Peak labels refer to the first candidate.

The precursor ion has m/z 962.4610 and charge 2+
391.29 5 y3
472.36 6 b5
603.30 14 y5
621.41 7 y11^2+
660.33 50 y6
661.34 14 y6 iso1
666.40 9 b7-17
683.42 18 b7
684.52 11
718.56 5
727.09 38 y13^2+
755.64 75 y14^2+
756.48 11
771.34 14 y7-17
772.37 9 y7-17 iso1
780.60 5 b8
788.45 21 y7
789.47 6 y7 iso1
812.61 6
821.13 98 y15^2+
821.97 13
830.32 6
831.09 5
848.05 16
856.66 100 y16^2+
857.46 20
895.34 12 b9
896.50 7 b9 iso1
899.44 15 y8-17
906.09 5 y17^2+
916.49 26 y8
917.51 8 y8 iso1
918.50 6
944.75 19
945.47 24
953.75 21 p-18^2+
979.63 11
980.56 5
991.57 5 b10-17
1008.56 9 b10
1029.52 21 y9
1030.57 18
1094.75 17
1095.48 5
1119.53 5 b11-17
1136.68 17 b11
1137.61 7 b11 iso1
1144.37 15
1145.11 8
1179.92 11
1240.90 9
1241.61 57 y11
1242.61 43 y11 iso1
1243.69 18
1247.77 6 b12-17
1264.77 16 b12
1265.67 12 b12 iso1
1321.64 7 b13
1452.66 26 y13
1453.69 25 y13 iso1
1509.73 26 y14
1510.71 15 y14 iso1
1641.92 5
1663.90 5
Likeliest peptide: LVAMGPNPDLQQGPDESR - 99%
Modifications: none | Calculated mass: 1922.9156 Da | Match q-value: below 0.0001 | Order not fixed by the main ion series: P6-N7, P14-D15, E16-R18

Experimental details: The biological material was derived from Magallana gigas. The sample: material: gill mitochondria; extract: phosphoprotein-enriched mitochondrial proteins. Digestion of the proteins employed trypsin. Fragments were measured at unit resolution, so match them within 0.5 m/z.